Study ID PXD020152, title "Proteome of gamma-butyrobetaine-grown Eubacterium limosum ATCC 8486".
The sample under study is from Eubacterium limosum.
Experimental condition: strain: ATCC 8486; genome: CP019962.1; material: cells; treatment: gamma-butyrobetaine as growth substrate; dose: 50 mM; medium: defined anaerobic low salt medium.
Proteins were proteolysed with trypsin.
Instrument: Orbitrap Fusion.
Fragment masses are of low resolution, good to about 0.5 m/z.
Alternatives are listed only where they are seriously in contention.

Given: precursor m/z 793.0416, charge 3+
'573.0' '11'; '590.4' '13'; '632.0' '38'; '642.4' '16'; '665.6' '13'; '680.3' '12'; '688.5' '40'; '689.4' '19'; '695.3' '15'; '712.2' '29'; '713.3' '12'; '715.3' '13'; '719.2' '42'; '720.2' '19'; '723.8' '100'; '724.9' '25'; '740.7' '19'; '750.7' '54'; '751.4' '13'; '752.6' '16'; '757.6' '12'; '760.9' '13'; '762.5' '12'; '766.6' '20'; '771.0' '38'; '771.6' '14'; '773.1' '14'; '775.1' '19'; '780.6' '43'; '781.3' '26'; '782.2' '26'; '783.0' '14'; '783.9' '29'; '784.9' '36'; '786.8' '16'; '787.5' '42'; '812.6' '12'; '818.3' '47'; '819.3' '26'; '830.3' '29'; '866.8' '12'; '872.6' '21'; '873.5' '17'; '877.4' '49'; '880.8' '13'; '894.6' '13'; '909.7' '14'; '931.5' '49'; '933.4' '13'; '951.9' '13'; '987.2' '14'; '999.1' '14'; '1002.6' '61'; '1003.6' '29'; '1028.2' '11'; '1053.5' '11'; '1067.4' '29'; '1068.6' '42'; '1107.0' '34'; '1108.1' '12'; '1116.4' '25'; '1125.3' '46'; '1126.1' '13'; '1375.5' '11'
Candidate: KDHEDESEEYLALVEDAKEK, 99%
Chemical formula: C101H157N25O41
Theoretical neutral mass: 2376.0969 Da
Matched intensity: 49%
Source protein: Foldase (B2M23_20315, A0AAC9W4V7)
Position in protein: 59-78
Taxon: Eubacterium limosum
Observed mass: 2376.103 Da
Order taken from the database: E4-E6, S7-Y10, A17-K20
Fragment ions:
ion	m/z
y5	590.4
y6	719.2
y7	818.3
y8	931.5
y9	1002.6
y14(2+)	812.6
y17(2+)	999.1
y18(2+)	1067.4
y18(3+)	712.2
y19(2+)	1125.3
y19(3+)	750.7
b10(2+)	632.0
b11	1375.5
b11(2+)	688.5
b12(2+)	723.8
b13(2+)	780.6
b15(2+)	894.6
b16(2+)	951.9
b19-18(2+)	1107.0
y6 M+1	720.2
y7 M+1	819.3
y9 M+1	1003.6